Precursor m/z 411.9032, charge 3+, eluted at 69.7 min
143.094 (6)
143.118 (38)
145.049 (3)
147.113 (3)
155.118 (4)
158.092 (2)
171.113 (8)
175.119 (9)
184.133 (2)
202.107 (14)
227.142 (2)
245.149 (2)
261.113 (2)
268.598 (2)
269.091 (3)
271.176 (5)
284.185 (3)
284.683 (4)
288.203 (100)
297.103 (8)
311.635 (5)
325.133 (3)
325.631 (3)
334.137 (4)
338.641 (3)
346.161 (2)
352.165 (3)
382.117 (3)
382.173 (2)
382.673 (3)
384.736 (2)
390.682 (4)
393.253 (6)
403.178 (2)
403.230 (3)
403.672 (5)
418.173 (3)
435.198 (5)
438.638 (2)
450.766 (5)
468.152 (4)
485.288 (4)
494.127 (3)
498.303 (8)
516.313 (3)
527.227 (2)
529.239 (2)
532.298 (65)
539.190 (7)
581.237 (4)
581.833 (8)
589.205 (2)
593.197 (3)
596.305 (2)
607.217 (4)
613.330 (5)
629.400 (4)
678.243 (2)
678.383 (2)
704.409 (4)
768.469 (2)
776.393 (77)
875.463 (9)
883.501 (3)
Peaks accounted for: {"143.12": "a2", "158.09": "y1-NH3", "171.11": "b2", "175.12": "y1", "271.18": "y2-NH3", "288.20": "y2", "384.74": "y6-NH3^2", "393.25": "y6^2", "403.23": "y3", "435.20": "int YDR", "450.77": "y7^2", "498.30": "y4-H2O", "516.31": "y4", "532.30": "y8^2", "581.83": "y9^2", "629.40": "y5", "768.47": "y6-NH3", "883.50": "y7-NH3"}
Match: AVYDRILDLR
ID confidence: very strong, 99%
Other candidates: -
Formula: C55H92N16O16; Mass error: +0.0 ppm; Intensity explained: 53%; Bonds covered: 9 of 9; Protein match: Pre-mRNA-splicing factor SYF1 (XAB2, Q9HCS7); Residues: 505-514; Order not shown by the fragments: none

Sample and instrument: The sample was sourced from Homo sapiens. Recorded for this sample: strain: NB4; material: cells; medium: RPMI-1640; method: label-free nanoLC-MS/MS, Q Exactive, Top10 HCD. Peptides were produced with trypsin as the protease. How were the ions fragmented? By HCD.